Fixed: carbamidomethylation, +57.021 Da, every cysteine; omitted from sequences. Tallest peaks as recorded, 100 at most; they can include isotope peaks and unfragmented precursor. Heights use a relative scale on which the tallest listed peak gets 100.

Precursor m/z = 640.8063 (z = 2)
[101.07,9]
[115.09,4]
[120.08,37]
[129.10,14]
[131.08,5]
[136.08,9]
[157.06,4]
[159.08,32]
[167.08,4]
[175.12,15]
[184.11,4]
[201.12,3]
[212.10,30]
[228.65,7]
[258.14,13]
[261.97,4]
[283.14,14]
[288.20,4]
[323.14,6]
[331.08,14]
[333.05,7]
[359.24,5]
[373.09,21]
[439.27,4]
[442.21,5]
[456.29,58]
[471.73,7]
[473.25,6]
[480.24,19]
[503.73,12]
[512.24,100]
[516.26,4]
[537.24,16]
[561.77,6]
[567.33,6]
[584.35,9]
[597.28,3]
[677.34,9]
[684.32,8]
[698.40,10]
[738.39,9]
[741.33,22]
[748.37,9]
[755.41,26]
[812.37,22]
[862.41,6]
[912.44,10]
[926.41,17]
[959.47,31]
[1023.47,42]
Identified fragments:
* 175.12 = y1+
* 537.24 = y4+
* 684.32 = y5+
* 741.33 = y6+
* 812.37 = y7+
* 926.41 = y8+
* 1023.47 = y9+
* 512.24 = y9++
* 561.77 = y10++
* 159.08 = b2+
* 258.14 = b3+
* 473.25 = y4-CH4SO+
* 677.34 = y6-CH4SO+
* 748.37 = y7-CH4SO+
* 862.41 = y8-CH4SO+
* 959.47 = y9-CH4SO+
* 480.24 = y9-CH4SO++
* 503.73 = y9-NH3++
* 131.08 = a2+
* 184.11 = int(PN-CO)
* 212.10 = int(PN)
* 283.14 = int(PNA)
* 101.07 = immonium Q
* 120.08 = immonium F
Peptide: SAVPNAGFSQM(ox)R
Reliability: 0.99
Modifications: oxidation on M11 | Elemental formula: C53H85N17O18S | Calculated mass: 1279.5979 Da | Precursor mass error: +0.1 ppm | Share of listed intensity explained: 66% | Neutral mass: 1279.598 Da

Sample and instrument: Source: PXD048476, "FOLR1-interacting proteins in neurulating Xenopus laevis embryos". The sample material stems from Xenopus laevis. The protein sample was treated with trypsin for digestion. Spectrometer: Q Exactive.